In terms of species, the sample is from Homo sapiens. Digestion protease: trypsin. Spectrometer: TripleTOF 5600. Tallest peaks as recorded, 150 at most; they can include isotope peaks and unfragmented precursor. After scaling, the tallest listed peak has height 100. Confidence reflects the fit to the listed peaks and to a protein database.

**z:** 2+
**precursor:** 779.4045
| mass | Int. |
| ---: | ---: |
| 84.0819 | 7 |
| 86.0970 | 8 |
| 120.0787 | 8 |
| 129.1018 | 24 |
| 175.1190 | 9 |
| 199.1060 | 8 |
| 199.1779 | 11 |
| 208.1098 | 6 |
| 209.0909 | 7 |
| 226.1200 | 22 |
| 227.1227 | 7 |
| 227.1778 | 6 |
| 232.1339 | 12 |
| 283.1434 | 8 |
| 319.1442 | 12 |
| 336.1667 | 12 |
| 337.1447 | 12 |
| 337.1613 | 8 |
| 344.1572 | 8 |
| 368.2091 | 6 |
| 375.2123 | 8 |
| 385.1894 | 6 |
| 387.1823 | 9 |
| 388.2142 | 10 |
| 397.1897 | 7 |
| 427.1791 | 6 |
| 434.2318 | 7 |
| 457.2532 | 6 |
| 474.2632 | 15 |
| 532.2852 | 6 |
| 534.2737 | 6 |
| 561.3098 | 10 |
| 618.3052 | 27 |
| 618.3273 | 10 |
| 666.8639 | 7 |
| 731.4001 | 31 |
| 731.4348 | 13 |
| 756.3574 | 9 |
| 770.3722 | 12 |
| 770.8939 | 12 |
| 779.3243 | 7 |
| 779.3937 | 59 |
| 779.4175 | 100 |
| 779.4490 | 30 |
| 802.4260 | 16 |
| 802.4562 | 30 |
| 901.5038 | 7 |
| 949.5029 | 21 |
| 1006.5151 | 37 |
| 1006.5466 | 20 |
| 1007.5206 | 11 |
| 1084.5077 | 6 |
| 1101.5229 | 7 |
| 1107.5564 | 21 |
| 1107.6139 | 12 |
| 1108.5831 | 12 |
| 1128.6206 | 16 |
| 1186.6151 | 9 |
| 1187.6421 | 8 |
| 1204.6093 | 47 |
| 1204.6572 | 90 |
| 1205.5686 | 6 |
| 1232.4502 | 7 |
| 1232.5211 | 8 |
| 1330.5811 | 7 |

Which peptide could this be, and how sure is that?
{"(-17.03)-QNKPTGFALGSIEGR": 0.99}

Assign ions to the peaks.
y1 +R 175.1190, y4 +IEG 474.2632, y5 +S 561.3098, y6 +G 618.3273, y7 +L 731.4001, y8 +A 802.4562, y9 +F 949.5029, y10 +G 1006.5466, y11 +T 1107.5564, y12 +P 1204.6093, y13^2+ +K 666.8639, b7 756.3574, y3-17 344.1572, y12-18 1186.6151, b3-18 336.1667, b3-17 337.1447, b5-18 534.2737, p-17^2+ 770.8939, internal-GSIE 387.1823, imm L/I 86.0970, imm F 120.0787

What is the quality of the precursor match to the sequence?
The mass error is -0.2 ppm, as the calculated m/z is 779.4046.

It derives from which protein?
mRNA export factor RAE1 (RAE1, P78406), residues 225 to 239.